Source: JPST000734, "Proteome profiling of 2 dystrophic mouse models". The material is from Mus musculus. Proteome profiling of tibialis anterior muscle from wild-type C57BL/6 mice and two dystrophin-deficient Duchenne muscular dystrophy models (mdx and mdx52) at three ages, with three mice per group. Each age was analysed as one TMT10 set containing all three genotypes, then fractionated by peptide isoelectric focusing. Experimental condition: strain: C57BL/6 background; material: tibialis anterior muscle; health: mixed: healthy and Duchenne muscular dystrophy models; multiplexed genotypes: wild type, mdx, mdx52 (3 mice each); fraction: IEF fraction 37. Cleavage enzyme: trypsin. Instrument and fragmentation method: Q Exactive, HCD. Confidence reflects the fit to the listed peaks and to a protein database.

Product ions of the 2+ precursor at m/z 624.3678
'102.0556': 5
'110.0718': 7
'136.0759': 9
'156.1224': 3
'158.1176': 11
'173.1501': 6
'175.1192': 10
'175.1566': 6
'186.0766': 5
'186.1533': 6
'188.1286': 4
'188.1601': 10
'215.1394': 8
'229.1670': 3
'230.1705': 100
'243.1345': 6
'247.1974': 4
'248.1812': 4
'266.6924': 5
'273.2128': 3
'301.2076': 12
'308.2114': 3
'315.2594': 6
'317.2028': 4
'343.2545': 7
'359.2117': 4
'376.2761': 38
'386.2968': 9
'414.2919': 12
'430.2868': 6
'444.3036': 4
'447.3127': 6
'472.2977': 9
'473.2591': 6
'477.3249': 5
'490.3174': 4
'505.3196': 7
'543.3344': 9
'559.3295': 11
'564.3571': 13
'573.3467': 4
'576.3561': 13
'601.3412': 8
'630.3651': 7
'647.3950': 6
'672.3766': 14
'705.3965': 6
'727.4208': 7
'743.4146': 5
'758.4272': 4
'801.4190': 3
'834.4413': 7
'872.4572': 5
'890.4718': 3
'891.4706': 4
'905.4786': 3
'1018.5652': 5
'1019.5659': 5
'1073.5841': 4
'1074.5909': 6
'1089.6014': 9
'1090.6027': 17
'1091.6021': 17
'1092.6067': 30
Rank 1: not identified
Observed mass: 1246.721 Da